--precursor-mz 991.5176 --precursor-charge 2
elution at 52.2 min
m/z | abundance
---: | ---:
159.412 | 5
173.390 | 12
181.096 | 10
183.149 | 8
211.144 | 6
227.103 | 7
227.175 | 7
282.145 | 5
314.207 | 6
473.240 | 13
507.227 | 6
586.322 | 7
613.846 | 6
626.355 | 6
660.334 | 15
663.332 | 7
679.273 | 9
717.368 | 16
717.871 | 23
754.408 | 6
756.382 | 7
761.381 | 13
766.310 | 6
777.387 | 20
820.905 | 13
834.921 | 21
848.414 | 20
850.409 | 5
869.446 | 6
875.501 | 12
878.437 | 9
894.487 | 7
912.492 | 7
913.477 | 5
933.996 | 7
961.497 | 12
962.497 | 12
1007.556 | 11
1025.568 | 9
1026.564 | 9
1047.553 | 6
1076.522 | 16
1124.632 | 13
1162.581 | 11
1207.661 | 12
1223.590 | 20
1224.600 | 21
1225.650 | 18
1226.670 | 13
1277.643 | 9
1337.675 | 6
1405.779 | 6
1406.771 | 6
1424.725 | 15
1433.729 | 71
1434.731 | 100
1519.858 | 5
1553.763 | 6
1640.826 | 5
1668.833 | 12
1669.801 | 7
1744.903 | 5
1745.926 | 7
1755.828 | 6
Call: LLSPFFDGDPSVIHLVEP (0.90)
Molecular formula: C94H140N20O27 | Calculated monoisotopic mass: 1981.0197 Da | Error: +0.5 ppm | Intensity explained: 17% | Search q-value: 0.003 | From protein: Antibiotic biosynthesis monooxygenase (FEAC_25900, A0A0D8FQZ0) | Position in protein: 78-95 | Protein's organism: Ferrimicrobium acidiphilum | Measured neutral mass: 1981.021 Da
Annotated peaks: {"y2-18": 227.103, "b2": 227.175, "b3": 314.207, "y14-18^2+": 777.387, "y15^2+": 834.921, "y8-18": 875.501, "y16^2+": 878.437, "b17^2+": 933.996, "y12": 1277.643, "y13": 1424.725, "y14-18": 1553.763, "y15": 1668.833, "y16": 1755.828}
Probable co-eluting peptide: VGEGAVIGAGTIVTPTIPIFDLSTGEELGR, charge 3, m/z 990.53; its peaks: b7 626.355, y6 660.334, b9 754.408, y7 761.381, y8 848.414, y9 961.497, b12 1025.568, y10 1076.522, b13 1124.632, y11 1223.590, y13 1433.729

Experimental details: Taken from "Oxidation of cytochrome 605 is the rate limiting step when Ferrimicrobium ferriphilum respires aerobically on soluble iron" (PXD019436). Source organism: Ferrimicrobium acidiphilum DSM 19497. Recorded for this sample: run type: fraction series; strain: DSM 19497; material: cells; fraction: basic reverse phase fraction 02. The digestion used trypsin. Peptides were fragmented with HCD and the spectra were recorded on Orbitrap Fusion.